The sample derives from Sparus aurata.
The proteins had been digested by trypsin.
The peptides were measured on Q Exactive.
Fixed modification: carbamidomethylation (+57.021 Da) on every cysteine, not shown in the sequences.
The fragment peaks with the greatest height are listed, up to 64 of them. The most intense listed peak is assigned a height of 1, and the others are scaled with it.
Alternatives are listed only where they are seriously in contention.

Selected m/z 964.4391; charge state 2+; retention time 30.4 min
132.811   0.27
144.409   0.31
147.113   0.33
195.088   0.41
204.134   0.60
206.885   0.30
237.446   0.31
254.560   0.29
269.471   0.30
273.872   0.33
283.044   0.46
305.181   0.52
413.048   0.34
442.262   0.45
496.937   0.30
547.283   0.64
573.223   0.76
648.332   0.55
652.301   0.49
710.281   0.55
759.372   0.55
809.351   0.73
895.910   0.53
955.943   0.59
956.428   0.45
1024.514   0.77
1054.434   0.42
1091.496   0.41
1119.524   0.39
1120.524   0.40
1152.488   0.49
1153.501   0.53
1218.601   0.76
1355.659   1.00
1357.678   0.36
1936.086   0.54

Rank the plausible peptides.
#1 HGCAFHVDEVQTGGGATGK: 99%

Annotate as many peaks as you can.
147.113: y(1)
195.088: b(2)
204.134: y(2)
305.181: y(3)
547.283: y(7)
573.223: b(5)
648.332: y(8)
710.281: b(6)
809.351: b(7)
895.910: y(18)++
1119.524: y(12)
1120.524: y(12) isotope
1152.488: b(10)
1153.501: b(10) isotope
1218.601: y(13)
1355.659: y(14)

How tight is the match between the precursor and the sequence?
Since the calculated m/z is 964.4394, the error works out to -0.3 ppm.

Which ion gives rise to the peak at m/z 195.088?
The ion at m/z 195.088 is b(2), corresponding to the first 2 residues (HG), charge 1+.

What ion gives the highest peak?
The peak at m/z 1355.659 comes from y(14), that is, the last 14 residues (HVDEVQTGGGATGK), charge 1+.

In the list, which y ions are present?
y1, y2, y3, y7, y8, y12, y13, y14 and y18.